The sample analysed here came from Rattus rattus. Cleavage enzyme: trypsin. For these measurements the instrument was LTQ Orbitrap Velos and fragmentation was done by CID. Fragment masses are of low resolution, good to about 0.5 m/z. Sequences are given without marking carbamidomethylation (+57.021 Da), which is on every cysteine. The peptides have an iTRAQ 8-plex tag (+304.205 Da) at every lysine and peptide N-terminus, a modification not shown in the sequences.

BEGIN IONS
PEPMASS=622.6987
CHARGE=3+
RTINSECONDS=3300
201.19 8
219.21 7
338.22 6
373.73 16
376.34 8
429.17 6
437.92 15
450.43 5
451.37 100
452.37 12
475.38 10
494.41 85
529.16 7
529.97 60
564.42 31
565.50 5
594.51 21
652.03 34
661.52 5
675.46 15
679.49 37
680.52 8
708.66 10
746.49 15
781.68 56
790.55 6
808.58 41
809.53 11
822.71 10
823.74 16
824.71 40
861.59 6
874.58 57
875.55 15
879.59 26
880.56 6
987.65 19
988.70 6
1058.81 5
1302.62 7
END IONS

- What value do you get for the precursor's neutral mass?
  1865.074 Da, the result of (m/z minus 1.00728) times 3.

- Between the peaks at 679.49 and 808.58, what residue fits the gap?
  Gap: 129.09 | Match: glutamate (E) | Residue mass: 129.04

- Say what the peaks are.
  - b(4)^2, 338.22
- b(5)^2, 373.73
- b(1), 376.34
- b(6)^2, 437.92
- y(1), 451.37
- y(1) 13C, 452.37
- b(2), 475.38
- b(7)^2, 494.41
- b(8)^2, 529.97
- y(2), 564.42
- y(2) 13C, 565.50
- b(9)^2, 594.51
- b(10)^2, 652.03
- y(3)-H2O, 661.52
- b(4), 675.46
- y(3), 679.49
- y(3) 13C, 680.52
- b(11)^2, 708.66
- b(5), 746.49
- y(4)-H2O, 790.55
- y(4), 808.58
- y(4) 13C, 809.53
- y(5)-H2O, 861.59
- b(6), 874.58
- b(6) 13C, 875.55
- y(5), 879.59
- y(5) 13C, 880.56
- b(7), 987.65
- b(7) 13C, 988.70
- b(8), 1058.81
- b(10), 1302.62

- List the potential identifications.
  AVEAAQLAEDLK
Estimated confidence: high